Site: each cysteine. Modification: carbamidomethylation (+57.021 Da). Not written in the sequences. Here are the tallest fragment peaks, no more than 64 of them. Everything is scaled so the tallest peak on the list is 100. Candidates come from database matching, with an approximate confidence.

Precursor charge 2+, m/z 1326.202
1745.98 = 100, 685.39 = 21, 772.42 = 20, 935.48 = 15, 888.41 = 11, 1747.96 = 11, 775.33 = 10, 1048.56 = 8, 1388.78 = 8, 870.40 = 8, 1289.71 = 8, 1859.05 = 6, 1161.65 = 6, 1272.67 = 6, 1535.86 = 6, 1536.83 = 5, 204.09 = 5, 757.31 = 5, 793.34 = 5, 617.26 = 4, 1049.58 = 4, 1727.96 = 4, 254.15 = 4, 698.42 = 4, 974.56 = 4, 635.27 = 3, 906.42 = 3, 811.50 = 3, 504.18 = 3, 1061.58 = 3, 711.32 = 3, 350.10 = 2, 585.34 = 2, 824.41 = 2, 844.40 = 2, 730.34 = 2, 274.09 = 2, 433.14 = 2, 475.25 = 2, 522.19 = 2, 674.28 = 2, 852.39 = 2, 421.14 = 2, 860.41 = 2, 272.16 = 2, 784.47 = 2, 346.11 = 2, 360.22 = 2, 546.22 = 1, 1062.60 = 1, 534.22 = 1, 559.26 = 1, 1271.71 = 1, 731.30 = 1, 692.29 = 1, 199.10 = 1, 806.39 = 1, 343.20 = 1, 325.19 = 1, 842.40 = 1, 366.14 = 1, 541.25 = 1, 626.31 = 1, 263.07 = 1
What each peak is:
- y3 +NVK, 360.22
- y4 +D, 475.25
- y6 +PL, 685.39
- y7 +S, 772.42
- y8 +Y, 935.48
- y9 +L, 1048.56
- y10 +L, 1161.65
- y11 +Q, 1289.71
- y12 +V, 1388.78
- y13 +F, 1535.86
- y15 +PL, 1745.98
- y16 +I, 1859.05
- b3 +GTI, 272.16
- b4 +A, 343.20
- b7 +SM[+15.9949]D, 692.29
- b8 +T, 793.34
- b9 +I, 906.42
- y11-H2O, 1271.71
- y11-NH3, 1272.67
- y15-H2O, 1727.96
- b3-H2O, 254.15
- b4-H2O, 325.19
- b6-H2O, 559.26
- b7-H2O, 674.28
- b8-H2O, 775.33
- b9-H2O, 888.41
- M[+15.9949]D internal, 263.07
- SM[+15.9949]D internal, 350.10
- ASM[+15.9949]D internal, 421.14
- PLFVQ internal, 585.34
- PLFVQL internal, 698.42
Peptide call: GTIASM[+15.9949]DTIPLFVQLLYSPLDNVK (almost certain)
Modified residues: oxidation on M6
Molecular formula: C121H195N27O37S
Explained intensity: 74%
Backbone bonds with an ion: 15 of 23
Protein: Junction plakoglobin a (jupa, Q9PVF7)
Residues: 566-589
Protein's organism: Danio rerio
Neutral mass: 2650.389 Da

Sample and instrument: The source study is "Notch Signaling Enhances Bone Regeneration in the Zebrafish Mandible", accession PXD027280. In terms of species, the sample is from Danio rerio. Protease for the digest: trypsin. Instrument | Q Exactive HF. Multiply charged fragments may be listed at their singly charged m/z, since the data were charge-deconvoluted.